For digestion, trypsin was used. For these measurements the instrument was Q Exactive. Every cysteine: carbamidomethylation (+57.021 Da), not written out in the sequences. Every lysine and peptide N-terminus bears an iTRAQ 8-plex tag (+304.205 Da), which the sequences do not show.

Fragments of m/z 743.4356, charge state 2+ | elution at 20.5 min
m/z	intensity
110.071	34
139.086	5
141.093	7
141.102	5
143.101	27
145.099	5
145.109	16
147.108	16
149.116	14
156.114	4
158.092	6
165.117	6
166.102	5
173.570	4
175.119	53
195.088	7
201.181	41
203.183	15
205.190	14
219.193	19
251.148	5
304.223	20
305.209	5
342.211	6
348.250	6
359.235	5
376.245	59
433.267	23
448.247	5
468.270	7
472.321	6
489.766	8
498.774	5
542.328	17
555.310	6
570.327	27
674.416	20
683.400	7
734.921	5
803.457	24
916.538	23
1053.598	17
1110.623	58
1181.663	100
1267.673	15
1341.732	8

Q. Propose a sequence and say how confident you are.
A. {"AGHIETTLALR": 0.99}

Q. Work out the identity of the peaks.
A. 110.071 [H immonium], 158.092 [y1-NH3], 175.119 [y1], 195.088 [int(GH)], 251.148 [int(HI)], 305.209 [whole tag], 342.211 [y3-NH3], 348.250 [a1], 359.235 [y3], 376.245 [b1], 433.267 [b2], 448.247 [b6-H2O(2+)], 472.321 [y4], 498.774 [b7-H2O(2+)], 542.328 [a3], 555.310 [b8-H2O(2+)], 570.327 [b3], 674.416 [y6], 734.921 [prec-NH3(2+)], 803.457 [y7], 916.538 [y8], 1053.598 [y9], 1110.623 [y10]

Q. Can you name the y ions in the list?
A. y1, y3, y4, y6, y7, y8, y9 and y10.

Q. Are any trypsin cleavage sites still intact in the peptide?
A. Zero missed sites.

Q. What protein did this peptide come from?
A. Aminopeptidase (G8FZR0), residues 657 to 667.

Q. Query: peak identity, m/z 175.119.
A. Peak m/z 175.119 -> y1: the last residue (R), charge 1+.